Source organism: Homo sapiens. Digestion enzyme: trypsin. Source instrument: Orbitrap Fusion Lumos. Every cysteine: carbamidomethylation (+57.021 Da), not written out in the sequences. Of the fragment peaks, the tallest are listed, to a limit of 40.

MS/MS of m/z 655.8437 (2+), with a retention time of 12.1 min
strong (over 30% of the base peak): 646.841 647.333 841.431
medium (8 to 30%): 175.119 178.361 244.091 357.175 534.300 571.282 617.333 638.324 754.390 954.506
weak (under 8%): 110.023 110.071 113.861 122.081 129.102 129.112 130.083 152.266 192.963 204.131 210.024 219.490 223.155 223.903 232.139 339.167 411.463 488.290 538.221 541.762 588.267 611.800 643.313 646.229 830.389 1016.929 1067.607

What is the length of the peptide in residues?
11 residues long.

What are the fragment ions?
y1 +R = 175.119 | y2 +G = 232.139 | y4 +QK = 488.290 | y5 +E = 617.333 | y6 +H = 754.390 | y7 +S = 841.431 | y8 +L = 954.506 | y9²⁺ +L = 534.300 | b2 +QD = 244.091 | b3 +L = 357.175 | b3-H2O = 339.167 | precursor-H2O²⁺ = 646.841 | precursor-NH3²⁺ = 647.333 | imm. H = 110.071 | imm. R = 129.112

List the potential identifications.
QDLLSHEQKGR
Certainty: 0.99